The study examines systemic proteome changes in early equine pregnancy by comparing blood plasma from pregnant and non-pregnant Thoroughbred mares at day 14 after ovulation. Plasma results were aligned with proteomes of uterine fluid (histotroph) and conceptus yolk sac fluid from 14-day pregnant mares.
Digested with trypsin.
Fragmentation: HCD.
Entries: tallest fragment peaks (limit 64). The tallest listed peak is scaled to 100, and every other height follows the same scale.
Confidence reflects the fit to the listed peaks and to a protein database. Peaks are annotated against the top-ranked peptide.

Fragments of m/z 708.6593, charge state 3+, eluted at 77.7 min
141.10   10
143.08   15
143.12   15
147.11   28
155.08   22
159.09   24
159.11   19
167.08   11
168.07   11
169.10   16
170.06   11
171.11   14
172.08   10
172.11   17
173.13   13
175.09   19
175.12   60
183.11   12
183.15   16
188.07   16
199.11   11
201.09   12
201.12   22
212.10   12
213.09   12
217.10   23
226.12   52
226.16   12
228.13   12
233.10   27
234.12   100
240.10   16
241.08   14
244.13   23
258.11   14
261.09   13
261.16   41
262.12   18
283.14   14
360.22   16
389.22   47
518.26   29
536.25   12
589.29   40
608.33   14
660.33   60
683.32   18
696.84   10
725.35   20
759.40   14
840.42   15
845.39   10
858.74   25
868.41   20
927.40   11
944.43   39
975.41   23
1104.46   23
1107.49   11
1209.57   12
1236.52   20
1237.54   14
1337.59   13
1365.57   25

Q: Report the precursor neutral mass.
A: Neutral mass: 2122.956 Da; formula: (m/z − 1.00728) × 3.

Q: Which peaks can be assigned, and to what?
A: 147.11 [y1+], 234.12 [a2+], 240.10 [int. AEG-H2O], 244.13 [y2-NH3+], 258.11 [int. AEG], 261.16 [y2+], 262.12 [b2+], 389.22 [y4+], 518.26 [y5+], 536.25 [int. TRYD], 589.29 [y6+], 660.33 [y7+], 759.40 [y8+], 927.40 [b7-NH3+], 944.43 [b7+], 1107.49 [b8+], 1236.52 [b9+], 1337.59 [a10+], 1365.57 [b10+]

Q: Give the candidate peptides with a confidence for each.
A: NFFTRYDYEEVAAEGANK (99%)